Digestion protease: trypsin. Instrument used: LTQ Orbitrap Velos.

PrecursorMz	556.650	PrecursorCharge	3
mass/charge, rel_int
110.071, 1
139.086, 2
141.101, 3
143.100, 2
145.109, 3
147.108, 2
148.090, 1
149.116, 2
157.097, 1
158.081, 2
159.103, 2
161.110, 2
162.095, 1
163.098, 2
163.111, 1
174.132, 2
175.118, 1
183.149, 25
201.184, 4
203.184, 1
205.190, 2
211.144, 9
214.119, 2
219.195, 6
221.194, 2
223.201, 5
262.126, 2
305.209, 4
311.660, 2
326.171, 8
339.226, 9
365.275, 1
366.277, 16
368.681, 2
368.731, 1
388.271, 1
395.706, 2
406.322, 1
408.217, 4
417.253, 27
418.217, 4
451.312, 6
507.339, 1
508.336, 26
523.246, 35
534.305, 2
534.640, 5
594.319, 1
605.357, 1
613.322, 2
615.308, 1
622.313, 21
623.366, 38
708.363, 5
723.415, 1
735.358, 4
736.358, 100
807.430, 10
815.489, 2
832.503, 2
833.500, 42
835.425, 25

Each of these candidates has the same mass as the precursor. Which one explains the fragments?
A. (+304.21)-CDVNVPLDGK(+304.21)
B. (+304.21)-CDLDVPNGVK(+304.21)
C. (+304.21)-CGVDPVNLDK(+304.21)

Option: A; peptide: (+304.21)-CDVNVPLDGK(+304.21).

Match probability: 99%
Interpreted peaks:
* 183.149 = int. PL-CO
* 211.144 = int. PL
* 214.119 = int. VN
* 305.209 = tag ion
* 326.171 = int. PLD
* 368.731 = y4^2+
* 408.217 = b1
* 417.253 = y5^2+
* 451.312 = y1
* 508.336 = y2
* 523.246 = b2
* 594.319 = a3
* 605.357 = y3-H2O
* 622.313 = b3
* 623.366 = y3
* 708.363 = a4
* 736.358 = b4
* 807.430 = a5
* 815.489 = y5-H2O
* 833.500 = y5
* 835.425 = b5